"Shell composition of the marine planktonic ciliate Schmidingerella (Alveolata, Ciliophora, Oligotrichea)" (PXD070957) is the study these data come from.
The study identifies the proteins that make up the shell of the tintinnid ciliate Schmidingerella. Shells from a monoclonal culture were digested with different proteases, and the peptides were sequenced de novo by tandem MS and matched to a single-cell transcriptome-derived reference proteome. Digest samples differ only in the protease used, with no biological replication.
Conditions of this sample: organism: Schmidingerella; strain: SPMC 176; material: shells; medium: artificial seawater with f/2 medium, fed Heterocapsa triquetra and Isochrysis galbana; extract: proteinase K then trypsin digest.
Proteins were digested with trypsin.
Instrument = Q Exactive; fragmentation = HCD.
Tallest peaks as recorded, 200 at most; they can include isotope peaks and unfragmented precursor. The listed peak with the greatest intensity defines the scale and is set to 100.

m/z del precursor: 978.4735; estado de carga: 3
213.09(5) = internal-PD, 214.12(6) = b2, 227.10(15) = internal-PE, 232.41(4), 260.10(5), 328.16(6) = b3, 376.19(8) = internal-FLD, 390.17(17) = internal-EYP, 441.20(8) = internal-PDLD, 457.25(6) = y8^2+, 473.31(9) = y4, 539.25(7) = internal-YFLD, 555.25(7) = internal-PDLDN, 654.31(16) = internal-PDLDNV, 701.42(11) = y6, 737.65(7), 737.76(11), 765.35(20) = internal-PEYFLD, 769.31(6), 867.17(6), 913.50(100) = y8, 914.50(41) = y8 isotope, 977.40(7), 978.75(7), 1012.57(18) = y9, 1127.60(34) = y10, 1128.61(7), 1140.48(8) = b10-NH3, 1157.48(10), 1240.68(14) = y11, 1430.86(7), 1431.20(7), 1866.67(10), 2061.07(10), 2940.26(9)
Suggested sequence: VNNVGMSYEYPEYFLDVPDLDNVIK [0.90]
Monoisotopic mass: 2932.3841 Da | Precursor error: +5.0 ppm | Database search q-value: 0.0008 | Neutral mass: 2932.399 Da | Residues whose order the peaks leave open: V1-N2, V4-F14, P18-D19, L20-D21, N22-K25